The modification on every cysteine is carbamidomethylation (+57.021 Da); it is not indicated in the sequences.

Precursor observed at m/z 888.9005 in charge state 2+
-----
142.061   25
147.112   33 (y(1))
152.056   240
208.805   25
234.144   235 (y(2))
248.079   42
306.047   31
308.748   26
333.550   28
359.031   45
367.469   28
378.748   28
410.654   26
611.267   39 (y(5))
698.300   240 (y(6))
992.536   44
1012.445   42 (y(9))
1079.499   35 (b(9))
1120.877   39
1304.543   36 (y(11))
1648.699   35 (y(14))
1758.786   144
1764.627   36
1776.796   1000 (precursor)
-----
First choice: KTENYENTVSFDDSK, confident
Theoretical neutral mass: 1775.7850 Da | Precursor error: +0.8 ppm | Matched intensity: 68%

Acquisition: The sample analysed here came from Caenorhabditis elegans. Sample details: material: whole worm lysate, RNA bait pulldown; time: gravid adult; medium: NGM plates with E. coli HB101. Proteins were proteolysed with trypsin. Instrument of acquisition: Q Exactive. Note that fragments of known charge are reported as if singly charged.